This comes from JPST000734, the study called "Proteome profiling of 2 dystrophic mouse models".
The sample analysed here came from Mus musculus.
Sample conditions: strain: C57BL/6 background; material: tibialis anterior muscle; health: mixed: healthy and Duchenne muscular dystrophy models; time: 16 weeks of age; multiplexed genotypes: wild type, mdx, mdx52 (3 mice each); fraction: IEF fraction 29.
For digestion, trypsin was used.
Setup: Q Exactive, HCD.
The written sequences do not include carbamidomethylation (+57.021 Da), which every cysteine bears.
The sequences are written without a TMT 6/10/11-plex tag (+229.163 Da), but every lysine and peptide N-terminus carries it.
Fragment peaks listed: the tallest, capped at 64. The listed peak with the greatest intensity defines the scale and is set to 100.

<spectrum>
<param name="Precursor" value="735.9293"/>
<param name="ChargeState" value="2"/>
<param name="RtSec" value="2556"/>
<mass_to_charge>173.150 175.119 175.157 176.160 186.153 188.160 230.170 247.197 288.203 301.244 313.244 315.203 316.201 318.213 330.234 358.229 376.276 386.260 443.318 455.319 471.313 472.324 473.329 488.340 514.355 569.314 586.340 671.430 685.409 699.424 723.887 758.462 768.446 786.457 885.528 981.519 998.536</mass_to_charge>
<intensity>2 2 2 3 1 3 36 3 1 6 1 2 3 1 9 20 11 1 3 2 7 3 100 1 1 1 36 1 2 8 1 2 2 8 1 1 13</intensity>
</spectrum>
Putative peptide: QLDLSPDPK, 0.90
PTMs: only the fixed ones
Intensity explained: 87%
Bond coverage: 7 of 8
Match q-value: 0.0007
Protein match: Collagen alpha-3(VI) chain (Col6a3, E9PWQ3)
Residues: 2645-2653
Species: Mus musculus
Precursor neutral mass: 1469.844 Da
Residues the ladder does not order: P6-D7
Explained peaks: 230.170 (tag ion) | 330.234 (a1) | 358.229 (b1) | 376.276 (y1) | 443.318 (a2) | 455.319 (y2-H2O) | 471.313 (b2) | 473.329 (y2) | 569.314 (b3-NH3) | 586.340 (b3) | 671.430 (a4) | 685.409 (y4) | 699.424 (b4) | 758.462 (a5) | 768.446 (b5-H2O) | 786.457 (b5) | 885.528 (y6) | 998.536 (b7)